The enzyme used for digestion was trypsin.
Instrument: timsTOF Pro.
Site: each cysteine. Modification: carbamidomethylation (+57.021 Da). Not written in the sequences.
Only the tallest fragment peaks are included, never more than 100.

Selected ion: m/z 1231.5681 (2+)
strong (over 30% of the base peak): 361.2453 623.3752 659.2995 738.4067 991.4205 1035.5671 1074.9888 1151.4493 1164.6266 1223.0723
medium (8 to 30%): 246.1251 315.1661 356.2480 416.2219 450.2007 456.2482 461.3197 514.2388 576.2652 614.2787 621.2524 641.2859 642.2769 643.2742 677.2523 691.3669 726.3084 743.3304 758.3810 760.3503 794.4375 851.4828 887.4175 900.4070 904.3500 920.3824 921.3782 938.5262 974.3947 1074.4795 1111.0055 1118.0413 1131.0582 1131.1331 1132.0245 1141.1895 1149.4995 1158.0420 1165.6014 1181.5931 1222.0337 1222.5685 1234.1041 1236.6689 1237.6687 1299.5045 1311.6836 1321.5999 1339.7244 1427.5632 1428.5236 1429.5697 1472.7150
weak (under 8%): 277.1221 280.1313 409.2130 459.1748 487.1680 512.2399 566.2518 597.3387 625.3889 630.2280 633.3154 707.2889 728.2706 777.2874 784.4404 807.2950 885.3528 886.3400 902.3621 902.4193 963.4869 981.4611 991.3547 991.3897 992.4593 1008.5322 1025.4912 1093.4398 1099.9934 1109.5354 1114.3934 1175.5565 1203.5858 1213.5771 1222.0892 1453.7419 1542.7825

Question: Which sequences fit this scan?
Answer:
1) NSITNETCACFEPSLDYVTIK (confident)

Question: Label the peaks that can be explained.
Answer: 1035.5671: y9; 361.2453: y3; 738.4067: y6; 659.2995: b6; 1223.0723: p-17^2; 991.4205: b9; 1164.6266: y10; 1151.4493: b10; 623.3752: y5; 1427.5632: b12; 743.3304: b7-17; 1222.5685: p-18^2; 641.2859: b6-18; 1074.4795: y18^2; 760.3503: b7; 938.5262: y8; 851.4828: y7; 315.1661: b3; 1311.6836: y11; 974.3947: b9-17; 642.2769: b6-17; 416.2219: b4; 921.3782: b8 13C; 576.2652: PSLDY internal; 920.3824: b8; 512.2399: b5-18; 902.3621: b8-18; 902.4193: y15^2

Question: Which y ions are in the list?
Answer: y3, y5, y6, y7, y8, y9, y10, y11, y15 and y18.

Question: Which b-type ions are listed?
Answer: b3, b4, b6, b7, b8, b9, b10 and b12.